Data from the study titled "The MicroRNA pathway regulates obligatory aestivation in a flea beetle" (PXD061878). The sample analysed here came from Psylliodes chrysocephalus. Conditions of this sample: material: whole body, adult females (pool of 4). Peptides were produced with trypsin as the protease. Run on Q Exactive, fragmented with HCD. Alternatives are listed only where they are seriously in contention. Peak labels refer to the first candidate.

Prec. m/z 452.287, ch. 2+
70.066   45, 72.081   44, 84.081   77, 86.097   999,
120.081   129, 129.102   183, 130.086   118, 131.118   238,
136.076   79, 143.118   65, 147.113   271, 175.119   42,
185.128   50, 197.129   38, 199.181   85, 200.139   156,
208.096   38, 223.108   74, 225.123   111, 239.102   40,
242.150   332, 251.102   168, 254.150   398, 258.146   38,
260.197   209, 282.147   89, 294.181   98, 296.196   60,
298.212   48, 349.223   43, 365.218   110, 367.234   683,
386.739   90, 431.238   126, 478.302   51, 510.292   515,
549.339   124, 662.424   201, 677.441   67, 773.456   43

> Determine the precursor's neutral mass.
902.559 Da = 2 × (m/z − 1.00728).

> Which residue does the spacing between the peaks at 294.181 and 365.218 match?
For a gap of 71.037, the match is alanine (A), with residue mass 71.037.

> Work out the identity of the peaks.
  147.113 y1
  294.181 y2
  365.218 y3
  478.302 y4
  549.339 y5
  662.424 y6
  242.150 b2
  129.102 y1-18
  130.086 y1-17
  773.456 y7-17
  225.123 b2-17
  185.128 internal-IA
  298.212 internal-IAI
  84.081 imm. K-17
  86.097 imm. L/I
  120.081 imm. F

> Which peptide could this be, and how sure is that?
LQIAIAFK
Probability: 99%

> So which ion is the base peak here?
m/z 86.097 is identified as imm. L/I, representing the immonium ion of leucine or isoleucine.

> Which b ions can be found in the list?
b2.